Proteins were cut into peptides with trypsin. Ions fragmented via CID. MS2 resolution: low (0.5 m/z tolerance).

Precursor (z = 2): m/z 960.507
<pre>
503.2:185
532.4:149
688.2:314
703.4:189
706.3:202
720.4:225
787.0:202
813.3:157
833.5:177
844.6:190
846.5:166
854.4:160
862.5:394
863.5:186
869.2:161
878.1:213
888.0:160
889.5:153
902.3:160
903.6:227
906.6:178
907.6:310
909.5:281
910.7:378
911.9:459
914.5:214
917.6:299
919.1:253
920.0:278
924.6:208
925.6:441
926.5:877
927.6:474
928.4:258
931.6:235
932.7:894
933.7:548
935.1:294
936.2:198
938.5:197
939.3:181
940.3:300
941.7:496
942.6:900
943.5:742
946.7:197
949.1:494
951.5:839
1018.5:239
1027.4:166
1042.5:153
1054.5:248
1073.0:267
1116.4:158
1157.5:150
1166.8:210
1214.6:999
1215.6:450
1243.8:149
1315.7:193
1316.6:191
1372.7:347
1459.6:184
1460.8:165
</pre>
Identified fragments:
ion	m/z
y12	1214.6
precursor-H2O 2+	951.5
y12 13C	1215.6
y14	1372.7
b7-H2O	688.2
y10	1018.5
y9	903.6
y16 2+	787.0
b7	706.3
y13	1315.7
y13 13C	1316.6
y7	703.4
y5	503.2
y15	1459.6
y15 13C	1460.8
b9	902.3
Peptide matches:
  AFEISGTPVDSISLALSGR - 99%
Modifications: none
Calculated mass: 1919.0000 Da
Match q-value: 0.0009
Measured neutral mass: 1918.999 Da
Residues whose order the peaks leave open: A1-E3, P8-V9, S11-I12, S13-L14, A15-R19